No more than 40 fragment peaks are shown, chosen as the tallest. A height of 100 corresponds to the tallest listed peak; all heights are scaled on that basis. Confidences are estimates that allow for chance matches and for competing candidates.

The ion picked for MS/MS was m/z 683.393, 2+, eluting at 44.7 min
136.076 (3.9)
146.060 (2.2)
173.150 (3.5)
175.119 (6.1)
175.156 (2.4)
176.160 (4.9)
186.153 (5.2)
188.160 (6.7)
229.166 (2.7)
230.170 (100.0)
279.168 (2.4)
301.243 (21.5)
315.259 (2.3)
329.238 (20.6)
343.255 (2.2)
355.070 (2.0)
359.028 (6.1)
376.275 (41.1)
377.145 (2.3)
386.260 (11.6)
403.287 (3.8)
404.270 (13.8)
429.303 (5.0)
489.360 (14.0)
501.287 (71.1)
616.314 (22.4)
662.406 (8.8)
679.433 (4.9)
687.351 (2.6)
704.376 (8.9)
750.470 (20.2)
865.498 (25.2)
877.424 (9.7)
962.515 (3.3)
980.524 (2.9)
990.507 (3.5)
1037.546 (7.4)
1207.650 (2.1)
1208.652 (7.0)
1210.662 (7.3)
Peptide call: (tmt)-VGDDAW(kyn)IK(tmt)
Posterior probability: 0.90
Mods: a TMT 6/10/11-plex tag on the N-terminus, oxidation to kynurenine on W6 and a TMT 6/10/11-plex tag on K8; Intensity explained: 80%; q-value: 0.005; Organism: Mus musculus; Stretches of unproven order: none
Explained peaks: 230.17 tag ion, 501.29 b3, 376.28 y1, 865.50 y5, 616.31 b4, 301.24 a1, 329.24 b1, 750.47 y4, 489.36 y2, 386.26 b2, 877.42 b6, 662.41 y3-17, 1037.55 y7, 679.43 y3, 990.51 b7, 962.52 y6-18, 980.52 y6, 687.35 b5, 377.15 internal DAW(kyn)

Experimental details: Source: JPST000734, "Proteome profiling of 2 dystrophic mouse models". Organism(s): Mus musculus. Sample details: strain: C57BL/6 background; material: tibialis anterior muscle; health: mixed: healthy and Duchenne muscular dystrophy models; time: 16 weeks of age; multiplexed genotypes: wild type, mdx, mdx52 (3 mice each); fraction: IEF fraction 14. Digestion was done with trypsin. Fragment spectra were generated by HCD and measured on Q Exactive.